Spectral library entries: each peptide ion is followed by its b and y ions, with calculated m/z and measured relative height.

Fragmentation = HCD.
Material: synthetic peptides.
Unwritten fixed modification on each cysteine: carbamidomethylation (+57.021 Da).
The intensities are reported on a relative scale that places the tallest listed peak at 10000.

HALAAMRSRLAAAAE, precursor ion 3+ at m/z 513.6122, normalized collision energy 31
- 148.060 | 2620 y1
- 209.103 | 3203 b2
- 219.098 | 830 y2
- 322.187 | 214 b3
- 464.262 | 163 b5
- 497.772 | 116 b9++
- 554.314 | 209 b10++
- 573.806 | 205 y11++
- 589.832 | 183 b11++
- 609.325 | 1322 y12++
- 625.351 | 153 b12++
- 660.870 | 756 b13++
- 665.867 | 7661 y13++
- 696.388 | 1137 b14++
- 701.385 | 10000 y14++
- 701.394 | 10000 y7
- 788.426 | 145 y8

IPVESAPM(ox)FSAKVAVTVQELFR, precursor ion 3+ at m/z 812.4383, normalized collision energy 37
- 175.119 | 4060 y1
- 211.144 | 3303 b2
- 322.187 | 1085 y2
- 435.271 | 833 y3
- 597.324 | 1569 b6
- 692.373 | 1754 y5
- 791.441 | 2383 y6
- 892.489 | 6387 y7
- 919.995 | 2467 y16++
- 991.557 | 3591 y8
- 1062.594 | 10000 y9
- 1161.663 | 5469 y10
- 1289.758 | 3120 y11
- 1360.795 | 1803 y12
- 1447.827 | 1975 y13

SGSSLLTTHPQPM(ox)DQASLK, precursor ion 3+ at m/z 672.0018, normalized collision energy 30
- 145.061 | 3328 b2
- 147.113 | 1248 y1
- 232.093 | 2045 b3
- 260.197 | 760 y2
- 319.125 | 750 b4
- 347.229 | 579 y3
- 418.266 | 300 y4
- 432.209 | 917 b5
- 545.293 | 207 b6
- 546.325 | 1103 y5
- 555.283 | 1180 b11++
- 565.779 | 1652 y10++
- 634.309 | 1295 y11++
- 661.352 | 504 y6
- 677.327 | 1497 b13++
- 684.832 | 1147 y12++
- 734.840 | 554 b14++
- 735.356 | 5522 y13++
- 791.898 | 10000 y14++
- 848.440 | 3601 y15++
- 891.956 | 2362 y16++
- 905.440 | 2242 y8
- 935.472 | 1399 y17++
- 963.983 | 369 y18++
- 1033.498 | 625 y9
- 1130.551 | 3735 y10

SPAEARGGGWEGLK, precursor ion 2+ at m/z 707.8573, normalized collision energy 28
- 147.113 | 7290 y1
- 185.092 | 1669 b2
- 256.129 | 1234 b3
- 260.197 | 2488 y2
- 317.218 | 10000 y3
- 385.172 | 1890 b4
- 446.261 | 1910 y4
- 456.209 | 232 b5
- 485.230 | 383 b10++
- 515.775 | 5078 y10++
- 549.752 | 1654 b11++
- 578.263 | 8477 b12++
- 580.296 | 369 y11++
- 612.310 | 1829 b6
- 615.815 | 1807 y12++
- 634.805 | 2495 b13++
- 664.341 | 4653 y13++
- 669.331 | 263 b7
- 689.362 | 482 y6
- 726.353 | 851 b8
- 746.383 | 349 y7
- 783.374 | 875 b9
- 803.405 | 2239 y8
- 959.506 | 373 y9
- 969.454 | 3096 b10
- 1030.543 | 2126 y10
- 1098.496 | 8066 b11
- 1155.518 | 6162 b12
- 1159.585 | 956 y11
- 1230.623 | 1107 y12
- 1268.602 | 6743 b13

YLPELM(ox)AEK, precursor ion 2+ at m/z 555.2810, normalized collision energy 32
- 147.113 | 938 y1
- 277.155 | 1354 b2
- 347.193 | 258 y3
- 417.207 | 10000 y7++
- 473.749 | 140 y8++
- 494.228 | 379 y4
- 607.312 | 1351 y5
- 736.355 | 1068 y6
- 833.407 | 5835 y7
- 834.407 | 1876 b7
- 946.491 | 79 y8

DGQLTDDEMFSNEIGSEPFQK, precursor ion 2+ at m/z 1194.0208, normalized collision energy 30
- 147.113 | 205 y1
- 173.056 | 765 b2
- 275.171 | 1338 y2
- 301.114 | 4968 b3
- 414.198 | 1227 b4
- 422.240 | 676 y3
- 515.246 | 406 b5
- 519.293 | 10000 y4
- 648.335 | 867 y5
- 735.367 | 916 y6
- 792.389 | 4912 y7
- 874.342 | 841 b8
- 905.473 | 1559 y8
- 987.425 | 210 y17++
- 1005.383 | 665 b9
- 1034.515 | 707 y9
- 1148.558 | 656 y10
- 1235.590 | 2000 y11
- 1382.659 | 919 y12
- 1513.699 | 335 y13

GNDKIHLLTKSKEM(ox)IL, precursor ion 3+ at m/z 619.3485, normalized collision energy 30
- 132.102 | 10000 y1
- 172.072 | 2527 b2
- 245.186 | 1683 y2
- 287.099 | 955 b3
- 333.172 | 5786 b6++
- 389.714 | 7607 b7++
- 392.221 | 1224 y3
- 446.256 | 4958 b8++
- 483.270 | 2795 y8++
- 496.780 | 2642 b9++
- 528.278 | 1873 b5
- 539.812 | 960 y9++
- 560.827 | 1404 b10++
- 604.343 | 3521 b11++
- 664.884 | 3469 y11++
- 665.337 | 6538 b6
- 721.426 | 2039 y12++
- 732.912 | 1284 b13++
- 736.391 | 4653 y6
- 778.421 | 4563 b7
- 785.473 | 1466 y13++
- 806.430 | 3137 b14++
- 842.987 | 1792 y14++
- 862.972 | 2703 b15++
- 965.534 | 4712 y8
- 992.552 | 1233 b9
- 1078.618 | 1147 y9

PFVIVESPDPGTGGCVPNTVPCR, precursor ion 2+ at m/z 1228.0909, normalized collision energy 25
- 175.119 | 379 y1
- 245.128 | 930 b2
- 344.197 | 2610 b3
- 432.202 | 10000 y3
- 457.281 | 2252 b4
- 531.271 | 796 y4
- 556.349 | 2395 b5
- 685.392 | 3413 b6
- 772.424 | 4290 b7
- 842.383 | 241 y16++
- 843.414 | 5205 y7
- 885.898 | 571 y17++
- 942.483 | 241 y8
- 984.504 | 3076 b9
- 999.954 | 187 y19++
- 1056.496 | 269 y20++
- 1159.535 | 281 y10
- 1216.556 | 1240 y11
- 1239.626 | 314 b12
- 1317.604 | 224 y12
- 1471.678 | 6152 y14
- 1513.699 | 237 b15
- 1586.705 | 270 y15
- 1612.768 | 2482 b16
- 1683.758 | 5405 y16
- 1770.790 | 3110 y17
- 1899.832 | 1849 y18
- 1998.901 | 1060 y19

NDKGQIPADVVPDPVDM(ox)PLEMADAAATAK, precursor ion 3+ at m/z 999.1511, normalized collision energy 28
- 147.113 | 605 y1
- 218.150 | 668 y2
- 319.198 | 851 y3
- 358.172 | 680 b3
- 390.235 | 943 y4
- 461.272 | 593 y5
- 470.230 | 2035 b9++
- 519.764 | 1792 b10++
- 532.309 | 1571 y6
- 543.252 | 1951 b5
- 594.800 | 3506 y12++
- 647.336 | 1274 y7
- 656.336 | 10000 b6
- 668.318 | 1059 y13++
- 718.373 | 2054 y8
- 823.892 | 6968 y16++
- 849.413 | 2494 y9
- 881.405 | 646 y17++
- 904.430 | 786 b17++
- 929.932 | 8691 y18++
- 939.453 | 2612 b9
- 978.456 | 4556 y10
- 979.466 | 3123 y19++
- 1038.521 | 3723 b10
- 1091.540 | 1183 y11
- 1137.590 | 8691 b11
- 1170.558 | 1338 y23++
- 1188.593 | 6987 y12
- 1335.628 | 1780 y13
- 1349.670 | 3494 b13
- 1450.655 | 1599 y14
- 1545.791 | 552 b15
- 1646.776 | 905 y16
- 1858.856 | 1375 y18

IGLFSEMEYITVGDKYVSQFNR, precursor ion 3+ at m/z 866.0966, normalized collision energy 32
- 171.113 | 3237 b2
- 175.119 | 1012 y1
- 284.197 | 4092 b3
- 289.162 | 409 y2
- 436.230 | 905 y3
- 564.289 | 979 y4
- 607.302 | 534 y10++
- 651.321 | 3525 y5
- 656.836 | 932 y11++
- 707.360 | 2405 y12++
- 750.389 | 2396 y6
- 763.902 | 1853 y13++
- 778.380 | 256 b7
- 845.433 | 2759 y14++
- 909.955 | 2135 y15++
- 913.453 | 3201 y7
- 975.475 | 3003 y16++
- 1039.996 | 1982 y17++
- 1041.548 | 3726 y8
- 1083.512 | 6216 y18++
- 1156.575 | 1331 y9
- 1157.046 | 2925 y19++
- 1213.589 | 10000 y20++
- 1213.596 | 10000 y10
- 1242.099 | 1192 y21++
- 1312.664 | 3057 y11
- 1413.712 | 7041 y12
- 1526.796 | 2339 y13
- 1689.859 | 1191 y14
- 1818.902 | 424 y15

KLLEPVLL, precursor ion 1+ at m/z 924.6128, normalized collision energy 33
- 132.102 | 103 y1
- 242.186 | 1304 b2
- 245.186 | 4680 y2
- 344.254 | 391 y3
- 355.270 | 2671 b3
- 441.307 | 9292 y4
- 484.313 | 10000 b4
- 570.350 | 999 y5
- 581.366 | 1209 b5
- 680.434 | 4688 b6
- 683.434 | 241 y6
- 793.518 | 5679 b7

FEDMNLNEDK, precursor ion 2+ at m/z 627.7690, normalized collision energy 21
- 147.113 | 158 y1
- 262.140 | 849 y2
- 277.118 | 6514 b2
- 391.182 | 609 y3
- 392.145 | 2229 b3
- 505.225 | 1772 y4
- 523.186 | 260 b4
- 554.235 | 258 y9++
- 618.309 | 1678 y5
- 732.352 | 1686 y6
- 750.313 | 357 b6
- 863.393 | 1549 y7
- 978.420 | 10000 y8
- 1107.462 | 1388 y9

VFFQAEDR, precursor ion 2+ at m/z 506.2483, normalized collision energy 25
- 175.119 | 354 y1
- 247.144 | 4277 b2
- 290.146 | 396 y2
- 309.646 | 111 y5++
- 383.180 | 2622 y6++
- 394.213 | 414 b3
- 419.188 | 740 y3
- 456.714 | 970 y7++
- 490.226 | 2900 y4
- 522.271 | 120 b4
- 593.308 | 143 b5
- 618.284 | 2927 y5
- 722.351 | 25 b6
- 765.353 | 10000 y6
- 837.378 | 26 b7
- 912.421 | 1497 y7

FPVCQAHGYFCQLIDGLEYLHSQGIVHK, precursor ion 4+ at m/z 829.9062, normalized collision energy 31
- 147.113 | 4011 y1
- 245.128 | 6064 b2
- 284.172 | 8228 y2
- 344.197 | 1919 b3
- 383.240 | 2734 y3
- 420.695 | 1705 b7++
- 449.205 | 5713 b8++
- 453.251 | 3494 y8++
- 504.228 | 1412 b4
- 530.737 | 4814 b9++
- 553.346 | 1643 y5
- 604.271 | 2111 b10++
- 655.846 | 1823 y11++
- 681.404 | 1372 y6
- 684.287 | 2426 b11++
- 703.323 | 3472 b6
- 740.899 | 5610 y13++
- 748.316 | 8428 b12++
- 768.436 | 6548 y7
- 798.412 | 10000 y14++
- 804.858 | 2803 b13++
- 826.414 | 1910 y21+++
- 854.954 | 9531 y15++
- 897.404 | 1637 b8
- 905.495 | 6924 y8
- 911.497 | 3481 y16++
- 1018.579 | 3140 y9
- 1055.541 | 2000 y18++
- 1060.467 | 2556 b9
- 1181.643 | 2781 y10
- 1310.685 | 1742 y11